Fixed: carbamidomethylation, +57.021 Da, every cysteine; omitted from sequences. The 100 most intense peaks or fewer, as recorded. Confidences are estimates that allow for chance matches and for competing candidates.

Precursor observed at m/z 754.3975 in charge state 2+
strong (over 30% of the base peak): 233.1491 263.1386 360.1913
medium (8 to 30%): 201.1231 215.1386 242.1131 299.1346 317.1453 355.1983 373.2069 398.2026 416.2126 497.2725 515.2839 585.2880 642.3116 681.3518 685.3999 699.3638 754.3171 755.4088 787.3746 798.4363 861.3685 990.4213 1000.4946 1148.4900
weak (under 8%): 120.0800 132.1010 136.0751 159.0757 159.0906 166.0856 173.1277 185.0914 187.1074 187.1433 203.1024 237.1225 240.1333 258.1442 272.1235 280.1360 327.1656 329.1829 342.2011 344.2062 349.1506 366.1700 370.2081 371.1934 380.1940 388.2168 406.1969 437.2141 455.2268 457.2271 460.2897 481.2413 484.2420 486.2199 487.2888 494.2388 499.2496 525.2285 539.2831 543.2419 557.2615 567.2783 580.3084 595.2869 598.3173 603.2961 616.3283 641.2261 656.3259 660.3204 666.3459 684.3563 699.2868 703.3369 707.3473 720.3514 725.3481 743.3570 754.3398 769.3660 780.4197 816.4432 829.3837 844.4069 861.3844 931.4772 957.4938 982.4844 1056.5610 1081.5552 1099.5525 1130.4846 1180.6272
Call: ASGTVVTTVDSVGTTL (very high, 99%)
Modified residues: none; Chemical formula: C63H110N16O26; Mass error: +1.8 ppm; Bond coverage: 9 of 15; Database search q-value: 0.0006; Neutral mass: 1506.780 Da; Cleavage: one end was not made by the enzyme; Stretches of unproven order: A1-S2, G3-T4, T8-V9, S11-T14
What each peak is:
y2+ 233.1491
b5-H2O+ 398.2026
b6-H2O+ 497.2725
b4-H2O+ 299.1346
b5+ 416.2126
y2-H2O+ 215.1386
b6+ 515.2839
b11-H2O+ 1000.4946
b9-H2O+ 798.4363
b4+ 317.1453
y4-H2O+ 373.2069
b8-H2O+ 699.3638
int(GTV-H2O) 240.1333
b7-H2O+ 598.3173
b2+ 159.0757
b10+ 931.4772
a5+ 388.2168
b9+ 816.4432
y1+ 132.1010
a6+ 487.2888
b7+ 616.3283
b12-H2O+ 1099.5525
int(GTV) 258.1442

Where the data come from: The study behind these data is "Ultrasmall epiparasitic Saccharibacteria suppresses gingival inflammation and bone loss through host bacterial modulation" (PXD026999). The material is from Schaalia odontolytica. Sample conditions: material: cell wall; medium: brain heart infusion (BHI) broth; time: 24 h growth; extract: mutanolysin-released cell wall proteins. Digested with trypsin. Data acquired on Orbitrap Fusion.